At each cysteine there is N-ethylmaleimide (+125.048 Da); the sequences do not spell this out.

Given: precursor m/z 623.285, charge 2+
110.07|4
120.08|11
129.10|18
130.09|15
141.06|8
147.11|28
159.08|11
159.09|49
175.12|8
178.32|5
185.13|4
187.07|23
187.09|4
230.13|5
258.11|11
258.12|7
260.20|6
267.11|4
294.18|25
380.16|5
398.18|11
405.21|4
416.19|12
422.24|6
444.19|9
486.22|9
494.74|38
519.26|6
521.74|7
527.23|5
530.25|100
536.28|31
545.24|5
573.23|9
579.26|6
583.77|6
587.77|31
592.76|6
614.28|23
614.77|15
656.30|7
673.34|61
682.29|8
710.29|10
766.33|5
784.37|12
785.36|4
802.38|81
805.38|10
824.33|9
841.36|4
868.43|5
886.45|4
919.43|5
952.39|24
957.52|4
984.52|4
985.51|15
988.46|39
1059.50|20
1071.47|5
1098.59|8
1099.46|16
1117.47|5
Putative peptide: ADAWEHNQFK - 0.99
Modified residues: none
Elemental formula: C56H76N16O17
Explained intensity: 86%
Bond coverage: 9 of 9
Measured neutral mass: 1244.555 Da
Stretches of unproven order: none
Assigned peaks:
110.07|4 = imm(H)
120.08|11 = imm(F)
129.10|18 = y1-H2O
130.09|15 = y1-NH3
141.06|8 = n/a
147.11|28 = y1
159.08|11 = a2
159.09|49 = imm(W)
175.12|8 = n/a
178.32|5 = n/a
185.13|4 = n/a
187.07|23 = b2
187.09|4 = n/a
230.13|5 = AW-CO internal
258.11|11 = b3
258.12|7 = AW internal
260.20|6 = n/a
267.11|4 = EH internal
294.18|25 = y2
380.16|5 = HNQ internal
398.18|11 = n/a
405.21|4 = y3-NH3
416.19|12 = a4
422.24|6 = y3
444.19|9 = b4
486.22|9 = y7-NH3++
494.74|38 = y7++
519.26|6 = y4-NH3
521.74|7 = y8-NH3++
527.23|5 = HNQF internal
530.25|100 = y8++
536.28|31 = y4
545.24|5 = a5
573.23|9 = b5
579.26|6 = y9-NH3++
583.77|6 = n/a
587.77|31 = y9++
592.76|6 = n/a
614.28|23 = parent-H2O++
614.77|15 = parent-NH3++
656.30|7 = n/a
673.34|61 = y5
682.29|8 = a6
710.29|10 = b6
766.33|5 = n/a
784.37|12 = y6-H2O
785.36|4 = y6-NH3
802.38|81 = y6
805.38|10 = n/a
824.33|9 = b7
841.36|4 = n/a
868.43|5 = n/a
886.45|4 = n/a
919.43|5 = n/a
952.39|24 = b8
957.52|4 = n/a
984.52|4 = n/a
985.51|15 = n/a
988.46|39 = y7
1059.50|20 = y8
1071.47|5 = a9
1098.59|8 = n/a
1099.46|16 = b9
1117.47|5 = n/a

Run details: The study's record names Yarrowia lipolytica and Rhodotorula toruloides. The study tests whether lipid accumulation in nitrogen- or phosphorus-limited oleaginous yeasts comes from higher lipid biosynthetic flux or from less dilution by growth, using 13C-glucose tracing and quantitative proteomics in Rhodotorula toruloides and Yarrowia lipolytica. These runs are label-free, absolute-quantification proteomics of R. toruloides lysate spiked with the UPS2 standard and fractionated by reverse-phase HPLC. Experimental condition: strain: IFO0880; material: cells; method: label-free data-dependent acquisition, Orbitrap Fusion Lumos. The digest was prepared with trypsin. Note that fragmentation was by HCD.